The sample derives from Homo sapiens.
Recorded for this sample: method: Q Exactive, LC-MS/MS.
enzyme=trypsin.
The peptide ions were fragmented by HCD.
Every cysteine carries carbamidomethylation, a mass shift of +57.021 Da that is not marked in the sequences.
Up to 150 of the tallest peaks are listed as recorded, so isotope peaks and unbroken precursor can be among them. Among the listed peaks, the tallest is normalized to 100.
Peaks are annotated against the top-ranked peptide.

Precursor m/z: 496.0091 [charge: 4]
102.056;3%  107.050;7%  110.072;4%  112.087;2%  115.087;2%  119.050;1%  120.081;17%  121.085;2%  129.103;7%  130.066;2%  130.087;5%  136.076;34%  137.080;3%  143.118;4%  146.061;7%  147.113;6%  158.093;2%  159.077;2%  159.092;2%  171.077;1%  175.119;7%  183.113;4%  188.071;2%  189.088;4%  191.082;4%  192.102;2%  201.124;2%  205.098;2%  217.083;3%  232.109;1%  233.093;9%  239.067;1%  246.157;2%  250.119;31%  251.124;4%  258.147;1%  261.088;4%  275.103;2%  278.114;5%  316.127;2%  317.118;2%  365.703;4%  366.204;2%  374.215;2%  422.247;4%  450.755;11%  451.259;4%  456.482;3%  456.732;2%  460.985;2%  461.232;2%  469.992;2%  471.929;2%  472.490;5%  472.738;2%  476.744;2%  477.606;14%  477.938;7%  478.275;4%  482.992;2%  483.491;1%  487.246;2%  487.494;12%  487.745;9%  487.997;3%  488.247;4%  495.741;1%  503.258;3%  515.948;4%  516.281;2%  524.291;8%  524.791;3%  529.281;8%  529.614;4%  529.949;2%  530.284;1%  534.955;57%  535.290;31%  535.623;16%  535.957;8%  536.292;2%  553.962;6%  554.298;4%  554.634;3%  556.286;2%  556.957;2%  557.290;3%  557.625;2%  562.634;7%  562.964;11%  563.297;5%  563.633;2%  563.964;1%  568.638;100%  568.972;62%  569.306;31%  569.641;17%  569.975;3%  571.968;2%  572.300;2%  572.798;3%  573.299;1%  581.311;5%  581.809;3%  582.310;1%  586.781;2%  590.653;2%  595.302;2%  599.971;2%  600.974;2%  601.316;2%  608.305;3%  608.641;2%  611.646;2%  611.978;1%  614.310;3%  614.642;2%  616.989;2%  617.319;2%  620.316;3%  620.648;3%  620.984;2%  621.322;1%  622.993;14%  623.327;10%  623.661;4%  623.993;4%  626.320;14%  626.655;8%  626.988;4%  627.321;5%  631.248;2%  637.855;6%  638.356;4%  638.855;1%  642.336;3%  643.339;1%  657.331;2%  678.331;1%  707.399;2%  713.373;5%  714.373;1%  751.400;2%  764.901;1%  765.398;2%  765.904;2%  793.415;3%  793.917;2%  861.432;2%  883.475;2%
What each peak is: 102.056 = immonium E, 112.087 = immonium R-17, 120.081 = immonium F, 121.085 = immonium F M+1, 136.076 = immonium Y, 137.080 = immonium Y M+1, 158.093 = y1-17, 159.077 = int(TG), 175.119 = y1, 205.098 = int(FG), 246.157 = y2, 250.119 = a2, 251.124 = a2 M+1, 261.088 = b2-17, 278.114 = b2, 365.703 = y6(2+), 366.204 = y6(2+) M+1, 374.215 = y3, 422.247 = y7(2+), 450.755 = y8(2+), 451.259 = y8(2+) M+1, 477.606 = y12(3+), 477.938 = y12(3+) M+1, 478.275 = y12(3+) M+2, 503.258 = y4, 515.948 = y13(3+), 516.281 = y13(3+) M+1, 524.291 = y9(2+), 524.791 = y9(2+) M+1, 534.955 = y14(3+), 535.290 = y14(3+) M+1, 535.623 = y14(3+) M+2, 535.957 = y14(3+) M+3, 568.638 = y15(3+), 568.972 = y15(3+) M+1, 569.306 = y15(3+) M+2, 569.641 = y15(3+) M+3, 572.798 = y10-17(2+), 573.299 = y10-17(2+) M+1, 581.311 = y10(2+), 581.809 = y10(2+) M+1, 582.310 = y10(2+) M+2, 622.993 = y16(3+), 623.327 = y16(3+) M+1, 623.661 = y16(3+) M+2, 623.993 = y16(3+) M+3, 637.855 = y11(2+), 638.356 = y11(2+) M+1, 638.855 = y11(2+) M+2, 642.336 = y5-17, 643.339 = y5-17 M+1, 713.373 = y6-17, 714.373 = y6-17 M+1, 764.901 = y13-17(2+), 765.398 = y13-17(2+) M+1, 765.904 = y13-17(2+) M+2, 793.415 = y14-17(2+), 793.917 = y14-17(2+) M+1, 883.475 = y8-17
Rank 1: NYTGDRLNFGLAREQAR 0.99
Share of listed intensity explained: 67%
From protein: Triokinase/FMN cyclase (TKFC, Q3LXA3)
Location: 110-126
Observed mass: 1980.007 Da
Order taken from the database: A12-R13